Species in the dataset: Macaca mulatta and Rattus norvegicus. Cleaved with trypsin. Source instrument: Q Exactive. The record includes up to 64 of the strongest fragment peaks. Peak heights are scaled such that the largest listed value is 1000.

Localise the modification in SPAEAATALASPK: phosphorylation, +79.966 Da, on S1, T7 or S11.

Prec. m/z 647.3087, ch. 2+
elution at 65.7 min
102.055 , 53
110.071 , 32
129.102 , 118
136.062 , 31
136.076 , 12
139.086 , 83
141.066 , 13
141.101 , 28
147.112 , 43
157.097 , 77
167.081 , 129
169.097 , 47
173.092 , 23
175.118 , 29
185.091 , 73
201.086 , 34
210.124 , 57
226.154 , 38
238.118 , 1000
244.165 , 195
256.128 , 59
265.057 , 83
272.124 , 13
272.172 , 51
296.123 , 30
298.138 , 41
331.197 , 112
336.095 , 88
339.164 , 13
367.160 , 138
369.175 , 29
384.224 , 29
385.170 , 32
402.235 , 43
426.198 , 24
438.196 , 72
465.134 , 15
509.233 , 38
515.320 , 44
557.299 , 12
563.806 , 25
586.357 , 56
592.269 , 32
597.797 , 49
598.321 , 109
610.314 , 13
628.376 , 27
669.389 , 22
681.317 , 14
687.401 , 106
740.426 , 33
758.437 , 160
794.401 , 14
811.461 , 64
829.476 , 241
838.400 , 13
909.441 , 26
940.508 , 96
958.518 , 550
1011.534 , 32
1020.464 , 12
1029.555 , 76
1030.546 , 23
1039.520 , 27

Ion evidence (y8 at 758.437, y9 at 829.476 and y10 at 958.518) fits S1, not T7. The ions y8 at 758.437, y9 at 829.476 and y10 at 958.518 fit S1 and not S11. The position is S1, as in S[Phospho]PAEAATALASPK.

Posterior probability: 0.99
Labelled peaks:
b3-H3PO4 238.118
y10 958.518
y9 829.476
y2 244.165
y8 758.437
b4-H3PO4 367.160
b2-H3PO4 167.081
y1-H2O 129.102
y3 331.197
prec-H3PO4++ 598.321
y7 687.401
y10-H2O 940.508
b3 336.095
b2 265.057
SP-CO internal 157.097
y11 1029.555
SP internal 185.091
b5-H3PO4 438.196
y9-H2O 811.461
ASP internal 256.128
y6 586.357
imm E 102.055
PA internal 169.097
y5 515.320
y1 147.112
y4 402.235
PAE internal 298.138
y2-H2O 226.154
b6-H3PO4 509.233
AE internal 201.086
y8-H2O 740.426
PAEA internal 369.175
y4-H2O 384.224
PA-CO internal 141.101
y12++ 563.806
AT internal 173.092
y7-H2O 669.389
b4 465.134
b9-H3PO4 794.401
b8-H3PO4 681.317
AEA internal 272.124